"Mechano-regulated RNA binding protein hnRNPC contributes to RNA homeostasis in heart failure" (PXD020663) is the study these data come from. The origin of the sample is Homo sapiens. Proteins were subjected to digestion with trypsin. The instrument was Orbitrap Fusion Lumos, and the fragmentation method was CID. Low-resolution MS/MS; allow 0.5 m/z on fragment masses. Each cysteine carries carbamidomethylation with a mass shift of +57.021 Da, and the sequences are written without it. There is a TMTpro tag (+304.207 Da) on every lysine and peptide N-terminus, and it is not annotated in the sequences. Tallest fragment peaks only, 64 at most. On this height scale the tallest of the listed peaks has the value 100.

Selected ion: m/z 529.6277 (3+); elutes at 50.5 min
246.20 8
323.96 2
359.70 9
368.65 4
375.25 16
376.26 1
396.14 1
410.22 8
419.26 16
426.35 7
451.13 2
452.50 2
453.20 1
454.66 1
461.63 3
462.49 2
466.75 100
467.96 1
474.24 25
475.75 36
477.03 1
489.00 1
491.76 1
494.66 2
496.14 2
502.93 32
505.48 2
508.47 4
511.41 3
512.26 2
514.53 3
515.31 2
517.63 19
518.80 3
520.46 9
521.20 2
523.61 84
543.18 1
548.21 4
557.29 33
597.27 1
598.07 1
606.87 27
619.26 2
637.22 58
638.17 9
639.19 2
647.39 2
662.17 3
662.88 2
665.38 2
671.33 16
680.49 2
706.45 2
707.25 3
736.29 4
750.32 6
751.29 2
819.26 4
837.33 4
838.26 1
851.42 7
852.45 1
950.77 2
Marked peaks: 246.20 [y2]; 375.25 [y3]; 410.22 [b6-H2O^2+]; 419.26 [b6^2+]; 426.35 [y7^2+]; 461.63 [y8^2+]; 466.75 [b7-H2O^2+]; 474.24 [y4]; 475.75 [b7^2+]; 523.61 [precursor-H2O^3+]; 548.21 [b8-H2O^2+]; 557.29 [b8^2+]; 637.22 [y5]; 638.17 [y5 isotope]; 671.33 [b10^2+]; 736.29 [b5]; 750.32 [y6]; 751.29 [y6 isotope]; 837.33 [b6]; 838.26 [b6 isotope]; 851.42 [y7]; 852.45 [y7 isotope]
Sequences that fit:
1) ATSTATLYVEAR 99%
Formula: C63[13C]7H116N16[15N]2O23
Precursor mass error: -1.5 ppm
Explained intensity: 72%
Cleavages seen: 7 of 11
Protein match: Titin (TTN, Q8WZ42)
Order taken from the database: A1-T4, A11-R12